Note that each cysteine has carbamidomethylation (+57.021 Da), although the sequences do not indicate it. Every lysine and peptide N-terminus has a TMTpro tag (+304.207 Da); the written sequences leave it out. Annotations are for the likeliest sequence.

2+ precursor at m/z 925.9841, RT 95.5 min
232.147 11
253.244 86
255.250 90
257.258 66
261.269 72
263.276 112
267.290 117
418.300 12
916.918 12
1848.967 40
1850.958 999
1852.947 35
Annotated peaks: [(418.300, "b(1)+")]
Call: ILGTAQSVGCNVDGR [0.60]

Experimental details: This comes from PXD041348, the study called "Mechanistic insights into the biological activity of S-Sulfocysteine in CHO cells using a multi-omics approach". Material from Cricetulus griseus was analysed. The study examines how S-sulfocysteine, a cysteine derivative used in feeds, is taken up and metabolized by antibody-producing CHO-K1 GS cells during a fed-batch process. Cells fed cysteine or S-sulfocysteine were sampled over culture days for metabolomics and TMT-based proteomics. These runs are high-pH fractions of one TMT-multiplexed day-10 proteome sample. Sample details: run type: fraction series; strain: CHO-K1 GS; material: cells; extract: tryptic peptides, high pH reversed-phase fraction; fraction: fraction 3. Enzyme used for proteolysis: trypsin. Mass spectrometer: timsTOF Pro.